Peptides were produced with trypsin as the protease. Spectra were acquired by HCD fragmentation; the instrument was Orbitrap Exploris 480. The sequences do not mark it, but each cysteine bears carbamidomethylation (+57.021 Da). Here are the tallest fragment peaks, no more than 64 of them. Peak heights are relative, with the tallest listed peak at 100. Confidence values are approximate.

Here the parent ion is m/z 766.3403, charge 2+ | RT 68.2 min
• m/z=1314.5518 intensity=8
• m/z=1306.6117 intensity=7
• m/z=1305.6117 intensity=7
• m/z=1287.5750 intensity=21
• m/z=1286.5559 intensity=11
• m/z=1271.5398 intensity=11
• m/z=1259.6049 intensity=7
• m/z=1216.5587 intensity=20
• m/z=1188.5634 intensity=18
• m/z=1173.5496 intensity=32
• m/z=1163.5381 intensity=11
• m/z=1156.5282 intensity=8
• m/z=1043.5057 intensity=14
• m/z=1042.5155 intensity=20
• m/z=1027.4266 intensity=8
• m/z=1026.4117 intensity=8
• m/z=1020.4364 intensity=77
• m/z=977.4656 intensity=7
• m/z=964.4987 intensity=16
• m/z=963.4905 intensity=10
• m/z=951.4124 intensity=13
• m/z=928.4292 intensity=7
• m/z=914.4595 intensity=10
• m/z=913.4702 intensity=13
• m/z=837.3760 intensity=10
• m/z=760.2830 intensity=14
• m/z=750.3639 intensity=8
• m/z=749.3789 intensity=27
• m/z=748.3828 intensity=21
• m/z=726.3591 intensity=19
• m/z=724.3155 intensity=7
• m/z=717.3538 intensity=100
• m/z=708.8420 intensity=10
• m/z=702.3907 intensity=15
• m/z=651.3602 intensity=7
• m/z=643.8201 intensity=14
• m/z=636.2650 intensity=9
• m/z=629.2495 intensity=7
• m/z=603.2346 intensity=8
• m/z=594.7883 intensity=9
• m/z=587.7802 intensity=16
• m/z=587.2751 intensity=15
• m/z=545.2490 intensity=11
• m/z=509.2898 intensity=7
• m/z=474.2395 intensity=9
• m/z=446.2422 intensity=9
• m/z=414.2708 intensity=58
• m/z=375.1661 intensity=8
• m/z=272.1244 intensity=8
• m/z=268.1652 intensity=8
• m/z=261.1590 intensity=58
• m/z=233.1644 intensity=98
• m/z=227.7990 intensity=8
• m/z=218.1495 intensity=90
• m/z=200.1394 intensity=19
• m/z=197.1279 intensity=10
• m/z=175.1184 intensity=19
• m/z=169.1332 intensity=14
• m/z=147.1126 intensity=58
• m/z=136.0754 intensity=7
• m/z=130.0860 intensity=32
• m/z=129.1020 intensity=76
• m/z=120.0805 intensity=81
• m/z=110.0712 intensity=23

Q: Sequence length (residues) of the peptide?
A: Its length is 12 residues.

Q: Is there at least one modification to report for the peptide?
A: Modified: yes (phosphorylation on S8).

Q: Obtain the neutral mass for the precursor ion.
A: Evaluating 2 × (m/z − 1.00728) gives 1530.666 Da.

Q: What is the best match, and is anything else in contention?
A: FLMECRNS[+79.9663]PVAK
Certainty: secure, 99%

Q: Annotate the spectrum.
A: 147.11: y1 +K | 218.15: y2 +A | 414.27: y4 +PV | 1271.54: y10 | 636.27: y10^2+ | 261.16: b2 +FL | 837.38: b6 | 951.41: b7 +N | 1314.55: b10 +S[+79.9663]PV | 129.10: y1-H2O | 130.09: y1-NH3 | 200.14: y2-H2O | 913.47: y8-H3PO4 | 1042.52: y9-H3PO4 | 1173.55: y10-H3PO4 | 587.28: y10-H3PO4^2+ | 643.82: y11-H3PO4^2+ | 1020.44: b8-H3PO4 | 1216.56: b10-H3PO4 | 233.16: a2 | 717.35: prec-H3PO4^2+ | 169.13: internal PV-CO | 197.13: internal PV | 268.17: internal PVA | 120.08: imm F | 587.78: y10-H3PO4^2+ iso1